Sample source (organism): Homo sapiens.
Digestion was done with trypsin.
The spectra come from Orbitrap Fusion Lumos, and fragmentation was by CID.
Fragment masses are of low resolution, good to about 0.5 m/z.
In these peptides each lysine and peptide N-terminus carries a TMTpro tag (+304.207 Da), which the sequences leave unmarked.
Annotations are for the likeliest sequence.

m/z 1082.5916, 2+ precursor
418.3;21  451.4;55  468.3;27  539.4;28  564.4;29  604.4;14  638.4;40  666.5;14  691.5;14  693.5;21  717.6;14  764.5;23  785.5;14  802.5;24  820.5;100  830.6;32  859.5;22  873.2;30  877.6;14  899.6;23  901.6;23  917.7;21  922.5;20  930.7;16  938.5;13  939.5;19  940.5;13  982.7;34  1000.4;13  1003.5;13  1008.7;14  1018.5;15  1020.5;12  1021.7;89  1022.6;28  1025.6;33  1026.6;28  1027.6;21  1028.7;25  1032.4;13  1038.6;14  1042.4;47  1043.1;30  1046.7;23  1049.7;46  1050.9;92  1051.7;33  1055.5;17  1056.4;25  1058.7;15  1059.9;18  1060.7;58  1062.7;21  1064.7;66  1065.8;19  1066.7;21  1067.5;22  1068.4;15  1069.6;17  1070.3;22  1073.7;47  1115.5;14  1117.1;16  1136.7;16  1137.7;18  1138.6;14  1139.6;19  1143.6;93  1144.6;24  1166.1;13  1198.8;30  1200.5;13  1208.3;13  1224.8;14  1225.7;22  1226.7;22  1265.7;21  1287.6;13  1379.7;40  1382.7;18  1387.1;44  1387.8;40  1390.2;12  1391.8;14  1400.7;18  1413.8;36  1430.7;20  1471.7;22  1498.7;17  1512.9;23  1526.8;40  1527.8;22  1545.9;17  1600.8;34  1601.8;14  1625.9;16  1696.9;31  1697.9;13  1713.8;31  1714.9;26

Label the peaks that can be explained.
{"y1": 451.4, "y2": 564.4, "y3": 693.5, "y4": 764.5, "y5": 877.6, "y7": 1021.7, "y8": 1136.7, "y9": 1265.7, "y10": 1379.7, "y11": 1526.8, "y12": 1625.9, "y13": 1696.9, "b1": 468.3, "b2": 539.4, "b3": 638.4, "b4": 785.5, "b5": 899.6, "b7": 1143.6, "b8": 1200.5, "b9": 1287.6, "b10": 1400.7, "b11": 1471.7, "b12": 1600.8, "b13": 1713.8, "b10-H2O": 1382.7, "a7": 1115.5, "precursor-H2O^2": 1073.7, "y7 M+1": 1022.6, "b7 M+1": 1144.6, "y11 M+1": 1527.8, "b12 M+1": 1601.8, "y13 M+1": 1697.9, "b13 M+1": 1714.9}

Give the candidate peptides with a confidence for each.
1) YAVFNEDGSLAELK - 0.99